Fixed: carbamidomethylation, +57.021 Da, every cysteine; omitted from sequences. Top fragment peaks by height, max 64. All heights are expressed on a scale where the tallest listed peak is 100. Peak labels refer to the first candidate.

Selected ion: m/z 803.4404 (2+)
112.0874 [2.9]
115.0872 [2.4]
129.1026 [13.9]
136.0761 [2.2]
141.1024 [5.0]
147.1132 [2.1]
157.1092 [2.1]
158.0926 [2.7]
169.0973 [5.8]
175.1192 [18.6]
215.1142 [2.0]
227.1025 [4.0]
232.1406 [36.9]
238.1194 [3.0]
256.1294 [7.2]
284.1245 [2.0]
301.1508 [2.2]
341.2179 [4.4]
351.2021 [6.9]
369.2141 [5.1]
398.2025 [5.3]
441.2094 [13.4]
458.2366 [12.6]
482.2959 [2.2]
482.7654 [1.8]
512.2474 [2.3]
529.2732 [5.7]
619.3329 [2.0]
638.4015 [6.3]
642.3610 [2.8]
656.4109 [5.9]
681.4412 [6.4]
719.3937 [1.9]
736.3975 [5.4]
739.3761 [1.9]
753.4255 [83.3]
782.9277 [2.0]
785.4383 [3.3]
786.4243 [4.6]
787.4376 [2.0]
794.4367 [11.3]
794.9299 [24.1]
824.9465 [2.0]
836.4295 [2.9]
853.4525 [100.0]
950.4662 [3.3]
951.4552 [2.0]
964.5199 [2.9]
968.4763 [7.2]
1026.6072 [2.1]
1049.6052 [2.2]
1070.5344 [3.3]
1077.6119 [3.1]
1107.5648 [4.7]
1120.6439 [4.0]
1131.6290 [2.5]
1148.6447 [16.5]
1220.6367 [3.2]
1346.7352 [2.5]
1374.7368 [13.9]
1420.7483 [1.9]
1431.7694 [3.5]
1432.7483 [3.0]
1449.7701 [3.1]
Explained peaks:
* 175.1192 = y1
* 232.1406 = y2
* 458.2366 = y4
* 529.2732 = y5
* 642.3610 = y6
* 853.4525 = y8
* 968.4763 = y9
* 619.3329 = y11(2+)
* 719.3937 = y13(2+)
* 169.0973 = b2
* 256.1294 = b3
* 369.2141 = b4
* 482.2959 = b5
* 638.4015 = b6
* 753.4255 = b7
* 964.5199 = b9
* 482.7654 = b9(2+)
* 1077.6119 = b10
* 1148.6447 = b11
* 1374.7368 = b13
* 1431.7694 = b14
* 157.1092 = y1-H2O
* 158.0926 = y1-NH3
* 215.1142 = y2-NH3
* 441.2094 = y4-NH3
* 512.2474 = y5-NH3
* 739.3761 = y7-NH3
* 836.4295 = y8-NH3
* 950.4662 = y9-H2O
* 951.4552 = y9-NH3
* 1107.5648 = y10-NH3
* 1220.6367 = y11-NH3
* 1420.7483 = y13-NH3
* 238.1194 = b3-H2O
* 351.2021 = b4-H2O
* 736.3975 = b7-NH3
* 141.1024 = a2
* 341.2179 = a4
* 1049.6052 = a10
* 1120.6439 = a11
* 1346.7352 = a13
* 794.4367 = precursor-H2O(2+)
* 794.9299 = precursor-NH3(2+)
* 227.1025 = internal PE
* 284.1245 = internal PEG
* 112.0874 = Imm-R-NH3
Putative peptide: PASIIRDPNLAPEGR - 99%
Chemical formula: C69H116N22O22
Precursor error: +1.7 ppm
Matched intensity: 87%
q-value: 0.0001

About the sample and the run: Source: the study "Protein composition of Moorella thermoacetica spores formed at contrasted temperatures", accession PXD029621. The origin of the sample is Moorella thermoacetica ATCC 39073. Recorded for this sample: strain: ATCC 39073; material: spores; treatment: sporulation at 55 °C; medium: meat liver agar; extract: total spore protein extract. Protease used: trypsin. For these measurements the instrument was Exactive Plus and fragmentation was done by HCD.